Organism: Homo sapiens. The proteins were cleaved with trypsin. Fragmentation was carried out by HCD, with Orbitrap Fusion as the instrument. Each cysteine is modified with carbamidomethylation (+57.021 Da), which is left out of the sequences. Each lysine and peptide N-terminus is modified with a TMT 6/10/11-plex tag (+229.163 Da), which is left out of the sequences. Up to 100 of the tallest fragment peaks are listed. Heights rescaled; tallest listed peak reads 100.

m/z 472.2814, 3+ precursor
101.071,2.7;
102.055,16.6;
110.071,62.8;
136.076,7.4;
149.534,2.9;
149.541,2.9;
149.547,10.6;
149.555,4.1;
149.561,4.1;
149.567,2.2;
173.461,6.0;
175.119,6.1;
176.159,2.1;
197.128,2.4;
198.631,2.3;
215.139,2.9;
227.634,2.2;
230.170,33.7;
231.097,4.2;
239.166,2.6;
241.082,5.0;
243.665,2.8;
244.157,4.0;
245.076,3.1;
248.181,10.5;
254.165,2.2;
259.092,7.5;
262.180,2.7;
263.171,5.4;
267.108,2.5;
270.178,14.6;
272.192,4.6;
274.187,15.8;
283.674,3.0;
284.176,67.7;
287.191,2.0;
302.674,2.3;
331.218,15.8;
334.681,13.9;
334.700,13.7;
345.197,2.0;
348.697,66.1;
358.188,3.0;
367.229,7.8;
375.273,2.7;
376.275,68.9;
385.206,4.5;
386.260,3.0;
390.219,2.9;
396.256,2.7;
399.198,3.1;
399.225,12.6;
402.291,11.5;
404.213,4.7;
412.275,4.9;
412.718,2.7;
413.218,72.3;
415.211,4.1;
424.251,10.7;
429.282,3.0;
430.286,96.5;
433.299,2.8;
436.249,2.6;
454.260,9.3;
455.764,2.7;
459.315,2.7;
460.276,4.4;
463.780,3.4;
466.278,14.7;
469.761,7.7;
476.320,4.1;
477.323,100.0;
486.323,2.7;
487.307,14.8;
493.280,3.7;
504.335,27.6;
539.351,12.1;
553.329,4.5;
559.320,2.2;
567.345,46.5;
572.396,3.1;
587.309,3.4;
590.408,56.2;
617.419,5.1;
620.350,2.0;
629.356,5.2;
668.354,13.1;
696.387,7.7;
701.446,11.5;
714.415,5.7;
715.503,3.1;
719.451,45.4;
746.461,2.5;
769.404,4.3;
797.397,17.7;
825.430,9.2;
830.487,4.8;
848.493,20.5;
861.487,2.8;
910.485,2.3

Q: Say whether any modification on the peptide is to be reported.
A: No, nothing to report.

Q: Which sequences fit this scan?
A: {"TVHEELTK": "99%"}

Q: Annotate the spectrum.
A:
376.275 y1
477.323 y2
239.166 y2++
590.408 y3
719.451 y4
848.493 y5
493.280 y6++
331.218 b1
430.286 b2
567.345 b3
284.176 b3++
696.387 b4
348.697 b4++
825.430 b5
413.218 b5++
469.761 b6++
459.315 y2-H2O
572.396 y3-H2O
287.191 y3-NH3++
701.446 y4-H2O
830.487 y5-H2O
412.275 b2-H2O
404.213 b5-H2O++
402.291 a2
539.351 a3
466.278 p-H2O+++
197.128 int(LT-H2O)
215.139 int(LT)
231.097 int(EE-CO)
241.082 int(EE-H2O)
259.092 int(EE)
267.108 int(HE)
102.055 Imm-E
110.071 Imm-H
230.170 intact tag
Another precursor seems to contribute: HSVDELQK, charge 3, m/z 471.94; its peaks: b2 454.260, y2 504.335, b3 553.329, y3 617.419, b4 668.354, y4 746.461, b5 797.397, y5 861.487, b6 910.485